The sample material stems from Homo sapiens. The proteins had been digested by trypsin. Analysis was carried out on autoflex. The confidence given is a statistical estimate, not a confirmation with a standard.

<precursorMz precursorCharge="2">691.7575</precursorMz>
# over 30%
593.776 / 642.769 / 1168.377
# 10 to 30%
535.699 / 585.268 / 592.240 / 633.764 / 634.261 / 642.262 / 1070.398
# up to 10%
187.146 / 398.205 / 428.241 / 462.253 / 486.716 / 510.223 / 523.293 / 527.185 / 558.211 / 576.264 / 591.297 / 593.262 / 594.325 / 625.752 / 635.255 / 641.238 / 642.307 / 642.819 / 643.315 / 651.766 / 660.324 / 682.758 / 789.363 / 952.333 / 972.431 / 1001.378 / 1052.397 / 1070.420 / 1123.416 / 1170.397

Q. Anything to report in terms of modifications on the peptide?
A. Yes - phosphorylation on S3 and phosphorylation on S6.

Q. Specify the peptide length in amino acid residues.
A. Residue count: 11.

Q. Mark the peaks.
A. 462.253 [y4], 591.297 [y5 +E], 1001.378 [y8 +NES(ph)], 1168.377 [y9 +S(ph)], 641.238 [y10(2+) +L], 660.324 [y6-H3PO4], 789.363 [y7-H3PO4], 1070.398 [y9-H3PO4], 535.699 [y9-H3PO4(2+)], 592.240 [y10-H3PO4(2+)], 398.205 [b4-H3PO4], 952.333 [b8-H3PO4], 187.146 [a2], 642.769 [prec-H3PO4(2+)], 682.758 [prec-H2O(2+)]

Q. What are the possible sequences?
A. TLS(ph)NES(ph)EESVK
How sure: very high, 99%
Lower-ranked matches: none

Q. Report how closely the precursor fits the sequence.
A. The error is -3.4 ppm relative to the theoretical m/z of 691.7598.

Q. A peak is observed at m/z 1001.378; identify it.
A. The peak at m/z 1001.378 is y8: the last 8 residues (NESEESVK), charge 1+.

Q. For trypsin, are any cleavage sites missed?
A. None present.